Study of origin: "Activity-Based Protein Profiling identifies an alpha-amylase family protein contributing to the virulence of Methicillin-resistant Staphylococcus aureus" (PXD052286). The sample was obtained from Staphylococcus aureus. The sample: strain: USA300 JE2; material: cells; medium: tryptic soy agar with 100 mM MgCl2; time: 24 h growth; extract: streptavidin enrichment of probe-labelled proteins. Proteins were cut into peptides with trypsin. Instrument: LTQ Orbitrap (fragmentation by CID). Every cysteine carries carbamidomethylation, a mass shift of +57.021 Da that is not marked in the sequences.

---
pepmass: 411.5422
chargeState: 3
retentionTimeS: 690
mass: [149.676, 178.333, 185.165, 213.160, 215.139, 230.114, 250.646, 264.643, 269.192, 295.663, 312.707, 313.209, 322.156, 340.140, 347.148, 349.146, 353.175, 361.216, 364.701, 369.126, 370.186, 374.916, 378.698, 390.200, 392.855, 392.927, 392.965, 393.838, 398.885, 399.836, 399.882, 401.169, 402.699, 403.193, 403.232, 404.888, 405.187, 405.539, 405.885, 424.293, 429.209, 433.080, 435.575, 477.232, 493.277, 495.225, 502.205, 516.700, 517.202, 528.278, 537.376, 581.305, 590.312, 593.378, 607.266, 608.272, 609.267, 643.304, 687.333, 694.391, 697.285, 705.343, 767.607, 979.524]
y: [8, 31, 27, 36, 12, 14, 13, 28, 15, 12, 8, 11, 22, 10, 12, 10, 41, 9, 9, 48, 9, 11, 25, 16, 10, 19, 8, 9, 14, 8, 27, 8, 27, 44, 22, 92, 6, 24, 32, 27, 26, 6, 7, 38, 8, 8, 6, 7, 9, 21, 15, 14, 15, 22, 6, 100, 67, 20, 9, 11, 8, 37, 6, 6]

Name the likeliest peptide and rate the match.
KENGVDLSQDK
Certainty: 0.99

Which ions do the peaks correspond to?
390.200: y3 +QDK; 477.232: y4 +S; 590.312: y5 +L; 295.663: y5 2+; 705.343: y6 +D; 353.175: y6 2+; 429.209: b4; 528.278: b5 +V; 264.643: b5 2+; 643.304: b6 +D; 322.156: b6 2+; 378.698: b7 2+ +L; 230.114: y4-H2O 2+; 687.333: y6-H2O; 370.186: b7-NH3 2+; 405.539: precursor-H2O 3+

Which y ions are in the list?
y3, y4, y5 and y6.

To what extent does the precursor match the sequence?
Calc. m/z 411.5421, error +0.3 ppm.

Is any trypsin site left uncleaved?
After K1; 1 in total.